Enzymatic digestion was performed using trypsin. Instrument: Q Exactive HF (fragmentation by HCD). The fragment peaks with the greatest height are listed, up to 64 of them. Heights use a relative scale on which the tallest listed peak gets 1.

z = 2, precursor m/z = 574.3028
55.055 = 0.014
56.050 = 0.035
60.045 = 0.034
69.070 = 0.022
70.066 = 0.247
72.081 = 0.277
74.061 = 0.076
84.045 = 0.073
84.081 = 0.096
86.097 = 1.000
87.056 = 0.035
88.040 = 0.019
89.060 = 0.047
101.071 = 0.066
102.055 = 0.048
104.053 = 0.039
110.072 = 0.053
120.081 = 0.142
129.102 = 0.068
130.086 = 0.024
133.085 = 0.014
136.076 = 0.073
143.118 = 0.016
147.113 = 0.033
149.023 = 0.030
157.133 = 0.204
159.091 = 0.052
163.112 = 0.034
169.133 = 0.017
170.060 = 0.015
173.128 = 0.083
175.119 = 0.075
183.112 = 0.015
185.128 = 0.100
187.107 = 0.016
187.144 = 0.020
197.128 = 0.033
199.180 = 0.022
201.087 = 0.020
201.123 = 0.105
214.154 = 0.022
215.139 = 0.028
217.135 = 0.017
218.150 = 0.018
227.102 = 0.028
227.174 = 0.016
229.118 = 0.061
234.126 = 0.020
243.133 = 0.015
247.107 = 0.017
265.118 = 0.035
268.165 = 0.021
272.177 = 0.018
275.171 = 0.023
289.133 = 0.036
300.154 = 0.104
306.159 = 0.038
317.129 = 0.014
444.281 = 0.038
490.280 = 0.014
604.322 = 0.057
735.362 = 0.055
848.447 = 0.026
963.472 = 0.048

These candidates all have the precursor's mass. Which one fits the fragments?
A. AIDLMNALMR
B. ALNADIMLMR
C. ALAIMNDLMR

Option A: AIDLMNALMR. Totals of matched b and y ions: 9 for A, 4 for B and 4 for C.

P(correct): 0.99
Peak labels: 86.097: immonium L/I, 87.056: immonium N, 88.040: immonium D, 104.053: immonium M, 157.133: a2, 175.119: y1, 185.128: b2, 201.123: internal ID-CO, 229.118: internal ID, 289.133: y2-NH3, 300.154: b3, 306.159: y2, 317.129: internal MNA, 490.280: y4, 604.322: y5, 735.362: y6, 848.447: y7, 963.472: y8